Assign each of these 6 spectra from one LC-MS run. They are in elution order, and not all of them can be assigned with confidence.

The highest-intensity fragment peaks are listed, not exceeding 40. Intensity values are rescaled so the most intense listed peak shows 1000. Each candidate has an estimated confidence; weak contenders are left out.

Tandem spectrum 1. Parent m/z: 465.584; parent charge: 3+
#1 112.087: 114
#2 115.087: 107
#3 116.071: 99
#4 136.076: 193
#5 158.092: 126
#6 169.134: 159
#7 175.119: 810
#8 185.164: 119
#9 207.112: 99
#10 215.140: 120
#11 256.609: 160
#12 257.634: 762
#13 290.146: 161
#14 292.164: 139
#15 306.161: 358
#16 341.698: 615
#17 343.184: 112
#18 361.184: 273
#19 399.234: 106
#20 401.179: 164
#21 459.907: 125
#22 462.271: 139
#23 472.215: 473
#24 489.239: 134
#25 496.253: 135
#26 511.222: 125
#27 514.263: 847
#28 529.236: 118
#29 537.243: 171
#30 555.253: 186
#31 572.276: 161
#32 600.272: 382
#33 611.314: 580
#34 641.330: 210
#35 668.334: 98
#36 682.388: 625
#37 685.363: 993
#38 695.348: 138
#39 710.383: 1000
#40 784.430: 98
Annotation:
b6	710.383
y6	685.363
b4	514.263
y1	175.119
b4++	257.634
a6	682.388
b5	611.314
y4-NH3	472.215
b5++	306.161
y3	361.184
y11++	641.330
y5-NH3	555.253
internal ERD	401.179
y2	290.146
y5	572.276
b4-H2O	496.253
y4	489.239
y1-NH3	158.092
parent-NH3+++	459.907
a2	215.140
R-NH3 immonium	112.087
y6++	343.184
b3	399.234
y6-NH3	668.334
y7	784.430
Plausible peptides: {"LERDPVIT(-h2o)QADR": "90%"}
Modifications: dehydration on T8

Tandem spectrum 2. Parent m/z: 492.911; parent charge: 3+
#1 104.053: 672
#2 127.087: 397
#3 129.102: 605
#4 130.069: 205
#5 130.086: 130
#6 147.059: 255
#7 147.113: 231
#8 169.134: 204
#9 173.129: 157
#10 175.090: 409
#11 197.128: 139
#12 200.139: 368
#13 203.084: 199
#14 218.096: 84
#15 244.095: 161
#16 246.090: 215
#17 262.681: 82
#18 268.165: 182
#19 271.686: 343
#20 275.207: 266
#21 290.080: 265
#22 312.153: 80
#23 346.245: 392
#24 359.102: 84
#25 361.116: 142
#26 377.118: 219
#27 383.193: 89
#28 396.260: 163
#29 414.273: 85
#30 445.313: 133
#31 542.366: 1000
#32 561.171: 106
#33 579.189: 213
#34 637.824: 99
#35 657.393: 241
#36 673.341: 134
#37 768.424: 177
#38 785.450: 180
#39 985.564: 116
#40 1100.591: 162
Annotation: -
Plausible peptides: no reliable match

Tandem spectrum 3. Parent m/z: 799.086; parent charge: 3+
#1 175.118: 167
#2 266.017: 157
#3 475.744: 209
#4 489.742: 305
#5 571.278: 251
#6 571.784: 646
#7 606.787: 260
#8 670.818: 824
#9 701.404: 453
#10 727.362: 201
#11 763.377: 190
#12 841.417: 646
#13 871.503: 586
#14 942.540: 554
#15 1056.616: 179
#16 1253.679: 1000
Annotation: -
Plausible peptides: no reliable match

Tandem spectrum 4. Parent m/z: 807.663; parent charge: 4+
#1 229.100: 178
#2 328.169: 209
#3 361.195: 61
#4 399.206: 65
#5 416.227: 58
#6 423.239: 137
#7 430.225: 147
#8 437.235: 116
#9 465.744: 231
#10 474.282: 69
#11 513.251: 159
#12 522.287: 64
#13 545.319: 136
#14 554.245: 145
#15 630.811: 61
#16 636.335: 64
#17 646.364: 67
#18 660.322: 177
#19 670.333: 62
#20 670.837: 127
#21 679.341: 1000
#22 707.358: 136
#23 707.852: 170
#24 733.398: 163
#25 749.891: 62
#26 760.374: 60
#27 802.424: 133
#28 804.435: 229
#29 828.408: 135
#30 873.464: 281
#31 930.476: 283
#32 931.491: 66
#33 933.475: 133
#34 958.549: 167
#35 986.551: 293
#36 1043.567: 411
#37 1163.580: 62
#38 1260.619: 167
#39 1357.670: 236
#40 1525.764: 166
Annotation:
y12++	679.341
b9	1043.567
b8	930.476
y12	1357.670
b8++	465.744
y7	804.435
internal PMV	328.169
internal PM	229.100
y11	1260.619
y14	1525.764
y6	733.398
internal PMVAN	513.251
b7++	430.225
internal PPTEE	554.245
y4	545.319
y15-NH3++	828.408
y8	933.475
y3	474.282
y5	646.364
internal PMVA	399.206
b9++	522.287
b11++	636.335
y10	1163.580
y12-H2O++	670.333
y2	361.195
y11++	630.811
Plausible peptides: {"(cam)-RKGMDTLALPMVANFPAPPTEEASTAIWR": "35%", "RKGM(cam)DTLALPMVANFPAPPTEEASTAIWR": "20%", "RKGMD(cam)TLALPMVANFPAPPTEEASTAIWR": "10%"}
The peaks do not settle the modification site.

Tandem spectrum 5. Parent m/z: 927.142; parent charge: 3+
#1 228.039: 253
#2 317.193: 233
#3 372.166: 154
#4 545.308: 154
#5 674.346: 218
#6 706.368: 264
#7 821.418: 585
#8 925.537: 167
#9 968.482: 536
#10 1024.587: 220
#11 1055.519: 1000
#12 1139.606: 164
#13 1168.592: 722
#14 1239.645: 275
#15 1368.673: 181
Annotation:
y9	1055.519
y10	1168.592
y7	821.418
y8	968.482
y11	1239.645
b12++	706.368
y3	317.193
b8	1024.587
y6	674.346
y12	1368.673
b7	925.537
b9	1139.606
y5	545.308
Plausible peptides: {"(cam)-KIAQWQLVDSNAEALSFFELDAAR": "70%"}

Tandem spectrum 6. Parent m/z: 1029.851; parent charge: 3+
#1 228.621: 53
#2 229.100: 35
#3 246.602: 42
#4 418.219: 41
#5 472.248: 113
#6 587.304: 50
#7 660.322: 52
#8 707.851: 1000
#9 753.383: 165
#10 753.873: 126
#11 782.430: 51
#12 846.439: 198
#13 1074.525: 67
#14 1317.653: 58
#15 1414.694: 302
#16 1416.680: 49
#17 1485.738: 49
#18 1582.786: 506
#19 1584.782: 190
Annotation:
y12++	707.851
y14	1582.786
y12	1414.694
b8	846.439
b15-H2O	1584.782
b14++	753.383
b9++	472.248
b10	1074.525
y11	1317.653
internal PMVANF	660.322
b11++	587.304
y13	1485.738
internal PM	229.100
Plausible peptides: {"KGM(ox)DTLALPMVANFPAPPTE(cam)EASTAIWR": "15%", "KGM(ox)DTLALPMVANFPAPPTEE(cam)ASTAIWR": "15%"}
The peaks do not settle the modification site.

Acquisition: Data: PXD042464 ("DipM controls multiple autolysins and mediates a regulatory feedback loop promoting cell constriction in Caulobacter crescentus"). Organism: Caulobacter vibrioides. Sample conditions: strain: NA1000 derivative; material: cells; extract: anti-FLAG co-immunoprecipitation after formaldehyde crosslinking. The proteins had been digested by trypsin. How were the spectra acquired? On Q Exactive Plus, using HCD.